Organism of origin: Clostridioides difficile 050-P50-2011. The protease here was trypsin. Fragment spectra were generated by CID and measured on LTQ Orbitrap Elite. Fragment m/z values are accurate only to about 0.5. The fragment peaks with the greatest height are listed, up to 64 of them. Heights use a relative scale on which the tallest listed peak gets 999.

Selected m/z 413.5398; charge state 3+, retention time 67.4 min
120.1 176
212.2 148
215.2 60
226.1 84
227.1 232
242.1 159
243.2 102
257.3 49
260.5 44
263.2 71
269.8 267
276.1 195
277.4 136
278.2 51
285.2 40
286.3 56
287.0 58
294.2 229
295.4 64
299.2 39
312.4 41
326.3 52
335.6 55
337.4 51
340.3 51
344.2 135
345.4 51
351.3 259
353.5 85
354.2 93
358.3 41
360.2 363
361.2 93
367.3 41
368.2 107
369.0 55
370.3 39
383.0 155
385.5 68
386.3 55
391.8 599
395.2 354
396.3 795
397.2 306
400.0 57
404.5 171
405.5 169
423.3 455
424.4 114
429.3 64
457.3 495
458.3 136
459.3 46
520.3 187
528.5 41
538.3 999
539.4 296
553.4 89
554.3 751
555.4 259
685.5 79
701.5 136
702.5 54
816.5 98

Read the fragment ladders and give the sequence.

Since the precursor at m/z 413.5398 has charge 3+, its neutral mass is 1237.598 Da.

From the C-terminus, the y series, with water plus one proton (19.018) as its origin:
y2 276.1: +257.1 = a gap consistent with A + W, or E + K/Q, or R + T
y3 423.3: +147.2 = F
y4 538.3: +115.0 = D
y5 685.5: +147.2 = F
Remainder from the last y ion to MH+: 553.1 = a gap, left open

b ladder as read from the N-terminus, with a proton (1.007) as the base:
b2 215.2: +214.2 = a gap consistent with D + V, or L/I + T
b3 344.2: +129.0 = E
b4 457.3: +113.1 = L/I
b5 554.3: +97.0 = P
b6 701.5: +147.2 = F
b7 816.5: +115.0 = D
From: last b ion; to: whole peptide (MH+ - H2O); difference: 404.1 = a gap, left open

Combined: <gap 214.2>ELPFDF<gap 257.1>. These steps give only the mass of each gap. Any L could be I.

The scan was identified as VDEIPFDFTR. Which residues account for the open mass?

214.2 Da is VD, whose residues add up to 214.095.
257.1 Da is TR, whose residues add up to 257.149.
Peptide mass: 1237.598 Da (calculated).

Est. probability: 0.99
Peak identities: imm(F) = 120.1; y(3)^2+ = 212.2; b(2) = 215.2; y(4)^2+ = 269.8; y(2) = 276.1; b(3)-H2O = 326.3; b(3) = 344.2; b(6)^2+ = 351.3; y(6)^2+ = 391.8; y(3) = 423.3; y(3) isotope = 424.4; a(4) = 429.3; b(4) = 457.3; b(4) isotope = 458.3; y(4)-H2O = 520.3; y(4) = 538.3; y(4) isotope = 539.4; b(5) = 554.3; b(5) isotope = 555.4; y(5) = 685.5; b(6) = 701.5; b(6) isotope = 702.5; b(7) = 816.5